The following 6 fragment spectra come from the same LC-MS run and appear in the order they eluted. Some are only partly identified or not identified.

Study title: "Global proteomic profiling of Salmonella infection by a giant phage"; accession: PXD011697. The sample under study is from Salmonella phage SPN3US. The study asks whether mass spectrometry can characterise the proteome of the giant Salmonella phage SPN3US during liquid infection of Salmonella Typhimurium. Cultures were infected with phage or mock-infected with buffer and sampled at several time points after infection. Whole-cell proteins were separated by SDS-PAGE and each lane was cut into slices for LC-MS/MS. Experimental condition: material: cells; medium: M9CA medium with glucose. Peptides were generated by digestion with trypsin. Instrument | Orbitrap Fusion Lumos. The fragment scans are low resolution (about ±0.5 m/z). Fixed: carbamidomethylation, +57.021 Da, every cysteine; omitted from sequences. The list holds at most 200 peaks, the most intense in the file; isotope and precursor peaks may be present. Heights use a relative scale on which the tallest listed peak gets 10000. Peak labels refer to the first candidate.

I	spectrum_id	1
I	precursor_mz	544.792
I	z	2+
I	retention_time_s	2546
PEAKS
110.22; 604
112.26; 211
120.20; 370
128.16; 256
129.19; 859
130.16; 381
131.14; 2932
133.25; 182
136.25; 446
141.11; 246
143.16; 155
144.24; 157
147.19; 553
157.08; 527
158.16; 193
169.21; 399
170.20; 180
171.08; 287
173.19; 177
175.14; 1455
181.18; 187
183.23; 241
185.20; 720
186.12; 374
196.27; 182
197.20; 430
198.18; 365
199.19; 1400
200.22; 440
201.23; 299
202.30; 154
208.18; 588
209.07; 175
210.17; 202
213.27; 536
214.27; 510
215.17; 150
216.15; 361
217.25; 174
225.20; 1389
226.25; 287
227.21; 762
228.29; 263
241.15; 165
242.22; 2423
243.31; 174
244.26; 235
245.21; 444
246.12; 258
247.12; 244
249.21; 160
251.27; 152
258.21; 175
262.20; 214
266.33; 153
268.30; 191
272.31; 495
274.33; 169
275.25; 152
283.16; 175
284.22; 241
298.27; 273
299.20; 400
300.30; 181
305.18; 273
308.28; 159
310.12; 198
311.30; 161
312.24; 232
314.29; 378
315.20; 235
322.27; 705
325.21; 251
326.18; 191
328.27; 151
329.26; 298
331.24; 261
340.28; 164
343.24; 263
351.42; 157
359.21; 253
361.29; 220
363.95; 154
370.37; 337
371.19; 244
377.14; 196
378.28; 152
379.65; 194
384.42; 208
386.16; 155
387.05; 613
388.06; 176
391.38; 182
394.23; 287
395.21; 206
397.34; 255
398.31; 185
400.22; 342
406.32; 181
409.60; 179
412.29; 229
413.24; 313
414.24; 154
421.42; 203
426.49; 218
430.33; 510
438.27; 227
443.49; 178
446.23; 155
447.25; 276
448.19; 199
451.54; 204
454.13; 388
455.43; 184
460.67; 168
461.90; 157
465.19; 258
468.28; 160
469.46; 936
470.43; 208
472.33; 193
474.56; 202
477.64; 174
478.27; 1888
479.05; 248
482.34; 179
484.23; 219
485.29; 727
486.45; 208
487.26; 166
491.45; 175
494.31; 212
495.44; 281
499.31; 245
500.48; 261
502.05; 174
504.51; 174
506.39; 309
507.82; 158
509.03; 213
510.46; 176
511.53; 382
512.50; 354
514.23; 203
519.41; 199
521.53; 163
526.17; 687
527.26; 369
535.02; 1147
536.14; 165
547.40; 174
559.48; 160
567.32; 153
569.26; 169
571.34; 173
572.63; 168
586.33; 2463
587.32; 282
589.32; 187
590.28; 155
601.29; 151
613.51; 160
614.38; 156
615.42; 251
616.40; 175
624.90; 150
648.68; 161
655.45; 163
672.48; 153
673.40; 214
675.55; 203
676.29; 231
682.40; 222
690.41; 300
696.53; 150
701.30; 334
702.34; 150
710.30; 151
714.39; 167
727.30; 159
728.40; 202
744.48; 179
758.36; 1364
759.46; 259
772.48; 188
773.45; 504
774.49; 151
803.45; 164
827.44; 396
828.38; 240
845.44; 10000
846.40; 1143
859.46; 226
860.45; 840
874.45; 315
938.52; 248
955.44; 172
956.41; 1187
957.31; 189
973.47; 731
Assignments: {"147.19": "y1", "331.24": "y3", "430.33": "y4", "615.42": "y6", "262.20": "b2", "758.36": "b7", "845.44": "b8", "129.19": "y1-H2O", "759.46": "b7 M+1", "846.40": "b8 M+1"}
Best match: M(+15.99)NLVANVSPK - likely, 80%; else something unlisted - unlikely, 20%

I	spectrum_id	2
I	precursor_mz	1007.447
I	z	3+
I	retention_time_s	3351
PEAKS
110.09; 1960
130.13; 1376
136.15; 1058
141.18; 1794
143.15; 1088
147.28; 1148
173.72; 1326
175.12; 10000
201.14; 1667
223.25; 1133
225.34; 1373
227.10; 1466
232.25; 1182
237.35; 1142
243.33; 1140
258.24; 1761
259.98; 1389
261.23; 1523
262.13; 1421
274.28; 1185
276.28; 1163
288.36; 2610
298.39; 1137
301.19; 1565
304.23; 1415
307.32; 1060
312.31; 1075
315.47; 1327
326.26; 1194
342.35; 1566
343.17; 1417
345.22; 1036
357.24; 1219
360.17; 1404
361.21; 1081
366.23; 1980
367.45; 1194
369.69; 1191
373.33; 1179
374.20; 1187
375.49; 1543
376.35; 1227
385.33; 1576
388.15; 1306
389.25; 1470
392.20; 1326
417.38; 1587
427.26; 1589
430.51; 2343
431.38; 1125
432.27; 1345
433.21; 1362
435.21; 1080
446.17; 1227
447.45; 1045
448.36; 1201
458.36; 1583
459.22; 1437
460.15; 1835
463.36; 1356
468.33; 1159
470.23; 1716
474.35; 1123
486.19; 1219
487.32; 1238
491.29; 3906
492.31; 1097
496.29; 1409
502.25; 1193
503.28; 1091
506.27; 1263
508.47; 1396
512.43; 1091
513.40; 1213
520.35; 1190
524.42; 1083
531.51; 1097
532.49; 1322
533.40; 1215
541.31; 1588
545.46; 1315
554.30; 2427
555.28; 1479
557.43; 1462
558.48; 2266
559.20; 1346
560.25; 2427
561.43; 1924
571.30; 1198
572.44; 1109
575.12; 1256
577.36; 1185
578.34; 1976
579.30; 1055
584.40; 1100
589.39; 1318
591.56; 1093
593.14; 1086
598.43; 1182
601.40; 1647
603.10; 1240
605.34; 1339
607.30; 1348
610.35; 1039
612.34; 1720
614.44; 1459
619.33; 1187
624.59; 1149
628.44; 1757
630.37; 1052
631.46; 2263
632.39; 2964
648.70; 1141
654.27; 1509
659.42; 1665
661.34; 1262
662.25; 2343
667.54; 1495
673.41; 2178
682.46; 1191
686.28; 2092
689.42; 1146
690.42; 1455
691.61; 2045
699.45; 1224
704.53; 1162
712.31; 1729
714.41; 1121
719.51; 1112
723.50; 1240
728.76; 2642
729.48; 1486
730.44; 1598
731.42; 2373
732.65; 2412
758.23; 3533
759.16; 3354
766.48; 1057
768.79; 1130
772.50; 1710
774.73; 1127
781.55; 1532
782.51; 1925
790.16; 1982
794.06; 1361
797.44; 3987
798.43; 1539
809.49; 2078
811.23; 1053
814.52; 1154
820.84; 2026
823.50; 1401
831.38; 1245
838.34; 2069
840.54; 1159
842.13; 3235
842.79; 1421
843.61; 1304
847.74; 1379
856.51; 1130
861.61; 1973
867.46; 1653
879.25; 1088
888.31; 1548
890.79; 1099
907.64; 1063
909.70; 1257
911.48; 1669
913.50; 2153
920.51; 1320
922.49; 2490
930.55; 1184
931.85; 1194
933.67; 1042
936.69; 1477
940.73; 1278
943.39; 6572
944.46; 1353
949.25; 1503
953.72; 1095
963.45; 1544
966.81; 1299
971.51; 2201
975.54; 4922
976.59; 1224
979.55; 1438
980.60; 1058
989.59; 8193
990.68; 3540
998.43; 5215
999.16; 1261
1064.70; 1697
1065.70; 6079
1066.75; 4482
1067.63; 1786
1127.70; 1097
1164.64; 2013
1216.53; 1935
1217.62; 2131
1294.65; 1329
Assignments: -
Best match: unknown

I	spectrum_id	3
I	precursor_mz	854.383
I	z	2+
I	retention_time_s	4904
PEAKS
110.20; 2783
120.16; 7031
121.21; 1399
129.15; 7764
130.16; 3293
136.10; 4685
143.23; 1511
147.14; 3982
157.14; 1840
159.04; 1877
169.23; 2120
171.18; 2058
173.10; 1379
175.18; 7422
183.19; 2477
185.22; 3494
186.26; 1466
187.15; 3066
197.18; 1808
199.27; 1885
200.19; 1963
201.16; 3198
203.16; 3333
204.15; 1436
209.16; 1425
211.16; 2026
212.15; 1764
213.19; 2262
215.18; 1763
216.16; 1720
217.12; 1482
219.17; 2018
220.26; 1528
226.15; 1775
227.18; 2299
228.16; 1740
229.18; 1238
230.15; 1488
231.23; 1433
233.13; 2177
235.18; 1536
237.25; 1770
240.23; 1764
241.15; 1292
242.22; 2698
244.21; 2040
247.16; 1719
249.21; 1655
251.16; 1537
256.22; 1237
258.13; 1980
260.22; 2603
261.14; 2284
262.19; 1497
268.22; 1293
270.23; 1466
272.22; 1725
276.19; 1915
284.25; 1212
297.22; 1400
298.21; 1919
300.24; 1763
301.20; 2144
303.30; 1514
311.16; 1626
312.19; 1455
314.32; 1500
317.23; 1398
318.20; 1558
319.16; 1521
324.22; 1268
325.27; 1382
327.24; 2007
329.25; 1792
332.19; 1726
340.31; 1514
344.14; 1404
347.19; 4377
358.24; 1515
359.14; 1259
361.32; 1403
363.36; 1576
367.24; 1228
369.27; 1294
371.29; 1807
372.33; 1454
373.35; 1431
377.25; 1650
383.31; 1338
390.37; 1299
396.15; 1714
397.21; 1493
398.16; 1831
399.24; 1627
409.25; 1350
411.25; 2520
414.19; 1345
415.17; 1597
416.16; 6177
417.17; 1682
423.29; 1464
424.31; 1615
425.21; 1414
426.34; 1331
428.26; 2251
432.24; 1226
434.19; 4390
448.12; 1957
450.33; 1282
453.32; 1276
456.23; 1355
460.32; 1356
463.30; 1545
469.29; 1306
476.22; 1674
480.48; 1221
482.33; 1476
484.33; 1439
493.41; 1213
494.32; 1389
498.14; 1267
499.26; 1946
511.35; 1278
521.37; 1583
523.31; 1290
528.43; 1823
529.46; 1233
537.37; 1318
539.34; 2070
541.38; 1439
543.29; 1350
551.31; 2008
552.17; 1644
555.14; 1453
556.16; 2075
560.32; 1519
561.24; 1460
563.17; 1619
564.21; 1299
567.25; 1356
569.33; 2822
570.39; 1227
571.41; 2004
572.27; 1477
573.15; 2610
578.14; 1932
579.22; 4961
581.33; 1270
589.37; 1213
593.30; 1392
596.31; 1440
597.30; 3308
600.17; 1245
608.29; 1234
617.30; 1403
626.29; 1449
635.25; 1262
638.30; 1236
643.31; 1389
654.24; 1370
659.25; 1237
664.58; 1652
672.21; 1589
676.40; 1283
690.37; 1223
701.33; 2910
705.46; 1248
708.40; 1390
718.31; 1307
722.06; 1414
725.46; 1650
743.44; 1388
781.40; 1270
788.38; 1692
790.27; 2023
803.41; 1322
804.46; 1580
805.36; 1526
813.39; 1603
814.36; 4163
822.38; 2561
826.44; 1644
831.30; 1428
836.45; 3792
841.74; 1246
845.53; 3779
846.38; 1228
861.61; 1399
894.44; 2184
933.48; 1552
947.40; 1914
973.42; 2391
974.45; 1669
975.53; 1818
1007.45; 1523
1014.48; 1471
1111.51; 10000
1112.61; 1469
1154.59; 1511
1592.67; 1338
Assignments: -
Best match: no confident match

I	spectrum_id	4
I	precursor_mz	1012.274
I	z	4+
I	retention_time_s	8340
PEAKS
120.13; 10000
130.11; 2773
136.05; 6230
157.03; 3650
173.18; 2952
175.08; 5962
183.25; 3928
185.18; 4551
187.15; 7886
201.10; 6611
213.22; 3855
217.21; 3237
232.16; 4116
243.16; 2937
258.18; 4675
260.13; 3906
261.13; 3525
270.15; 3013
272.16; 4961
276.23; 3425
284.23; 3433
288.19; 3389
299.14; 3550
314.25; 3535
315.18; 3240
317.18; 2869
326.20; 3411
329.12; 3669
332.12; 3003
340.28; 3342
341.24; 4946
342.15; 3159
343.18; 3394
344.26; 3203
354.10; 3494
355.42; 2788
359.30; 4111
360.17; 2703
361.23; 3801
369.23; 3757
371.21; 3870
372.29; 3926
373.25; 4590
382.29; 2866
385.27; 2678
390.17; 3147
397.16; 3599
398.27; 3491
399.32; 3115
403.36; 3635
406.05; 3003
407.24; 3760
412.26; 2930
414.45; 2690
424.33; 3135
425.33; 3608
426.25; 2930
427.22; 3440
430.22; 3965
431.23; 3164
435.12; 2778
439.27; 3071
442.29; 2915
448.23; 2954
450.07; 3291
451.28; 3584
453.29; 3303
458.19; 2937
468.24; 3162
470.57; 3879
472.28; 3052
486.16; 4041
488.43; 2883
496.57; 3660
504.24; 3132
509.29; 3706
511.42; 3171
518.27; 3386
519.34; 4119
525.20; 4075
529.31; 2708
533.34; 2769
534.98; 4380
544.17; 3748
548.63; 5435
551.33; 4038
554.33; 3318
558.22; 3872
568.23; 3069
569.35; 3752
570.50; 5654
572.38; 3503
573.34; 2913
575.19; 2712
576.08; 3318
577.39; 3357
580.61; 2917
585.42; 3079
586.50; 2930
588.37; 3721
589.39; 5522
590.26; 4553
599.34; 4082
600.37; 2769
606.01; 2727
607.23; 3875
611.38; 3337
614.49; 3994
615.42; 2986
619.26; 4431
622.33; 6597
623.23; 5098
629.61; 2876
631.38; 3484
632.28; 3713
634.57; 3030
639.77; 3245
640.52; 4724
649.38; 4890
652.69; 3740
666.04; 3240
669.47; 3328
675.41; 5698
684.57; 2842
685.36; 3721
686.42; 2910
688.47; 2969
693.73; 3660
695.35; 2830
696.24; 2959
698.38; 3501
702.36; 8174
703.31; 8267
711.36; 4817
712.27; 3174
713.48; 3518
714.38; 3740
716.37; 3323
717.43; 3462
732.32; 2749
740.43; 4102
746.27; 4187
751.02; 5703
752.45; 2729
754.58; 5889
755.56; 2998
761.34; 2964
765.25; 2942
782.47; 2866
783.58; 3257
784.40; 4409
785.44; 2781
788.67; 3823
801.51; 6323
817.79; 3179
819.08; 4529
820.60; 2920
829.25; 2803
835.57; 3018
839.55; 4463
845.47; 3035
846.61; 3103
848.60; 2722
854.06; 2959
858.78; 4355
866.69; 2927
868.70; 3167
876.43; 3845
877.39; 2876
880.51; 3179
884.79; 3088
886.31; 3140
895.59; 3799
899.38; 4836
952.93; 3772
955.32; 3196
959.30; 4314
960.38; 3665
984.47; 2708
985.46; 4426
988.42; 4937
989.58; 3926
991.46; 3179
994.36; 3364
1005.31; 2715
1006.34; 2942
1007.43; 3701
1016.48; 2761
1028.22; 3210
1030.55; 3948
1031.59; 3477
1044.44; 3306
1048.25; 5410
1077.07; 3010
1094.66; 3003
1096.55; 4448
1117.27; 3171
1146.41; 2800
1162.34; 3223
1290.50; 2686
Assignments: -
Best match: none found

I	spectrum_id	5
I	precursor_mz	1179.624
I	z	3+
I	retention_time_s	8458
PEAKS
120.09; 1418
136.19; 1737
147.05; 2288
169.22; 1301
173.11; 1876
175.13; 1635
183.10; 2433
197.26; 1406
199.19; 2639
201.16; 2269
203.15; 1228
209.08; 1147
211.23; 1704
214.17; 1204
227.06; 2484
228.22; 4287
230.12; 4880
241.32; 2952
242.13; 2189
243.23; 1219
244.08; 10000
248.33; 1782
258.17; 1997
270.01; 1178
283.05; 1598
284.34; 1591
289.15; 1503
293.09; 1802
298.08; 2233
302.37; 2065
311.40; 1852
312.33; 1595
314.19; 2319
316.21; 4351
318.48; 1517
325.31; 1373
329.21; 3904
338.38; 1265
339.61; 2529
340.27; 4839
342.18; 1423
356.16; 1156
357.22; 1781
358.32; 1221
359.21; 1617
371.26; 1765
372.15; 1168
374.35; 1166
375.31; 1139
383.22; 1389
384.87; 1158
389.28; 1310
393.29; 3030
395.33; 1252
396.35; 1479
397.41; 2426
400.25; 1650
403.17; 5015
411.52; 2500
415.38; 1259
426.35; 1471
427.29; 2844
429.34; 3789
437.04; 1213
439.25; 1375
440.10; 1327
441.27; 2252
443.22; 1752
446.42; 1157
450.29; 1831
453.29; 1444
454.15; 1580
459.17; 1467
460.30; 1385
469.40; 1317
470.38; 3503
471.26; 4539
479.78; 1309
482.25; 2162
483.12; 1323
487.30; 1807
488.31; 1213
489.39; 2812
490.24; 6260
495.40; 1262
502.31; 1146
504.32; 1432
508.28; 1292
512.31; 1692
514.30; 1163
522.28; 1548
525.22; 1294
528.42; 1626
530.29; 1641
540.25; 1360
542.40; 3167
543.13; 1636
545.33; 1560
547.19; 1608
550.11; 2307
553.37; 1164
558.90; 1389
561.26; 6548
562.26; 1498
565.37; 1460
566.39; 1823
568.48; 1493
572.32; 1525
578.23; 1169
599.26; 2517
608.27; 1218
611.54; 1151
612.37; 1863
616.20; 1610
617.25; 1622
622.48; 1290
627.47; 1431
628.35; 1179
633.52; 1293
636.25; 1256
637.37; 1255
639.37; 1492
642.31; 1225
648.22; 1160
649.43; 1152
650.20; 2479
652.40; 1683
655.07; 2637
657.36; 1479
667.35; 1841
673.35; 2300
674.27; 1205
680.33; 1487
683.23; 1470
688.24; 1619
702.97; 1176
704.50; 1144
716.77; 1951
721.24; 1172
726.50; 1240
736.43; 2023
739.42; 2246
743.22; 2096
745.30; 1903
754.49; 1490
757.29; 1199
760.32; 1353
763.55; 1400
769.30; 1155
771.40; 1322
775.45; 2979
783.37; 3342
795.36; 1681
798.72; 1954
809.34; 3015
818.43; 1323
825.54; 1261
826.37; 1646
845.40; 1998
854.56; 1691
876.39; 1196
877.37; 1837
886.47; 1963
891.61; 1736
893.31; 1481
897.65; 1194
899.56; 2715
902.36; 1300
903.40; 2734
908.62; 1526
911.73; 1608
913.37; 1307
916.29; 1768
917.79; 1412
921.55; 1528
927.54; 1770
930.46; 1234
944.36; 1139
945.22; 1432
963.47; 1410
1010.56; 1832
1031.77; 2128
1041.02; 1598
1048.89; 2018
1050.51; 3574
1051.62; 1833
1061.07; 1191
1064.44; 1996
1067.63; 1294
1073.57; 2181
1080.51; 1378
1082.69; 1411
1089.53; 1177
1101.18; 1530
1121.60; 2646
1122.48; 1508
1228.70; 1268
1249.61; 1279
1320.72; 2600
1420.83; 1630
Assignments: -
Best match: unknown

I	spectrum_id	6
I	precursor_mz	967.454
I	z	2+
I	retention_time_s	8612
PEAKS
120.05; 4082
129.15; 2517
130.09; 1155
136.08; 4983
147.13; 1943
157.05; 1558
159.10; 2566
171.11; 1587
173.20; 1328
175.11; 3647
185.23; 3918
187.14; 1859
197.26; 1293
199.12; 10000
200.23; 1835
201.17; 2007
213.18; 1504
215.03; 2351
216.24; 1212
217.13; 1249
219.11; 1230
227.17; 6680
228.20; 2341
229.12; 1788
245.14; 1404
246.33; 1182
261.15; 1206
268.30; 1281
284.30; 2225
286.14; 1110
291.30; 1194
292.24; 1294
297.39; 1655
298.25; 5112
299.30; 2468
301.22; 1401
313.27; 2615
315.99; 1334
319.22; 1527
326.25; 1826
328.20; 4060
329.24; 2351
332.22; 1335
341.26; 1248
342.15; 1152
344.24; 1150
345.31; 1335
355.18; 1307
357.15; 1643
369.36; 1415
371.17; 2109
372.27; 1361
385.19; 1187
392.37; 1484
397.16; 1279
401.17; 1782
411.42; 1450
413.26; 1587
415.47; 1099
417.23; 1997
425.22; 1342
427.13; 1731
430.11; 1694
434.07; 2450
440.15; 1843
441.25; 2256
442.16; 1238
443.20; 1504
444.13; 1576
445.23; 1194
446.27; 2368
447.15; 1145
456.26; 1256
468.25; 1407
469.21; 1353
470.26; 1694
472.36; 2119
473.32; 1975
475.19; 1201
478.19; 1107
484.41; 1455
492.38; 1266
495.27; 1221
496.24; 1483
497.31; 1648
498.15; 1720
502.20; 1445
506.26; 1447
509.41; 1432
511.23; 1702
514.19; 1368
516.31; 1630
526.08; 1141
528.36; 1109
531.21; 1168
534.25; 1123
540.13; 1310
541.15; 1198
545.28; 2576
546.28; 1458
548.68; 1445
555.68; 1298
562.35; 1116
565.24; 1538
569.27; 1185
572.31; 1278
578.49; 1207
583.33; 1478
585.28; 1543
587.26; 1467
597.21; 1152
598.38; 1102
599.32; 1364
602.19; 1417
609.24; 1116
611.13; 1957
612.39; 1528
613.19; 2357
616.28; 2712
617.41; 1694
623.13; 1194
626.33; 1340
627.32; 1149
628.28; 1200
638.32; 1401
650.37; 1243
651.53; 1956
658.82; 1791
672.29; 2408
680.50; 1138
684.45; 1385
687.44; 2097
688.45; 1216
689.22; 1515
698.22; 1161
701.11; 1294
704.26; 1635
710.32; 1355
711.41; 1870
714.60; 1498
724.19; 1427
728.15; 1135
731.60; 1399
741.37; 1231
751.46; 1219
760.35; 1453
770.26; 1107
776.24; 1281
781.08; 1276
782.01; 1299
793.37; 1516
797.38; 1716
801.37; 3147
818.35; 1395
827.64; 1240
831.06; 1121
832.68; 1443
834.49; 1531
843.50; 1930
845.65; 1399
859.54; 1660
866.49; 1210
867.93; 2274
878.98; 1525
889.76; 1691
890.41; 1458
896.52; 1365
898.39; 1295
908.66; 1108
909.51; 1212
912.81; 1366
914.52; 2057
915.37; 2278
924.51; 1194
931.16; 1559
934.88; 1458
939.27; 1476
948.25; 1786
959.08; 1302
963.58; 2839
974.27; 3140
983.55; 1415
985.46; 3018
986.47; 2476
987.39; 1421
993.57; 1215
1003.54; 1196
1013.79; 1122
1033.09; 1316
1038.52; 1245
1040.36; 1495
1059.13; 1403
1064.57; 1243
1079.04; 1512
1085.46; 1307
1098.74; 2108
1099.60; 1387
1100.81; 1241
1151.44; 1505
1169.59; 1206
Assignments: -
Best match: none found